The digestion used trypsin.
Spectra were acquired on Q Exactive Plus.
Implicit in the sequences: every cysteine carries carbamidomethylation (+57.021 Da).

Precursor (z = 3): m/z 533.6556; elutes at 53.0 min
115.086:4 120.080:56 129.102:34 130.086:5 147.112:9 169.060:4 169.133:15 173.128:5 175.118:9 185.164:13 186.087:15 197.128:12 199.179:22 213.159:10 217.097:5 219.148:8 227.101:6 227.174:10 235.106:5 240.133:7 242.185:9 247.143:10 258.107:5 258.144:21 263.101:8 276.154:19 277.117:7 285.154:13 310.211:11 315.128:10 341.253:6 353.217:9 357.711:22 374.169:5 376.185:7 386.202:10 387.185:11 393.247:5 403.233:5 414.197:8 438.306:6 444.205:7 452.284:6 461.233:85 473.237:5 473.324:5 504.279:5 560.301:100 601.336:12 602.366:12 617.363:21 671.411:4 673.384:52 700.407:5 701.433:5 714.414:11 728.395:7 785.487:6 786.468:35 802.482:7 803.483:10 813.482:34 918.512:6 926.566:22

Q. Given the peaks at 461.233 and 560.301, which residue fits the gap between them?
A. Taking the difference yields 99.068, in agreement with valine (V), residue mass 99.068.

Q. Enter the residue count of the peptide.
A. It has 14 residues.

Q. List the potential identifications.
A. LKVFEPVLIVGQEK [almost certain, 99%]

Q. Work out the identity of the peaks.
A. {"120.08": "imm. F", "129.10": "y1-H2O", "130.09": "y1-NH3", "147.11": "y1", "169.13": "internal-PV-CO", "185.16": "internal-VL-CO", "186.09": "internal-GQ", "197.13": "internal-PV", "199.18": "internal-LI-CO", "213.16": "internal-VL", "219.15": "internal-VF-CO", "227.10": "internal-EP", "227.17": "internal-LI", "242.19": "b2", "247.14": "internal-VF", "258.11": "internal-QE", "258.14": "y2-H2O", "276.15": "y2", "277.12": "internal-FE", "285.15": "internal-VGQ", "310.21": "internal-PVL", "315.13": "internal-GQE", "341.25": "b3", "357.71": "b6 2+", "374.17": "internal-FEP", "376.19": "internal-VFE", "386.20": "y3-H2O", "387.19": "y3-NH3", "414.20": "internal-VGQE", "444.21": "y4-NH3", "461.23": "y4", "473.24": "internal-VFEP", "504.28": "internal-KVFE", "560.30": "y5", "617.36": "b5", "673.38": "y6", "714.41": "b6", "785.49": "a7", "786.47": "y7", "813.48": "b7", "926.57": "b8"}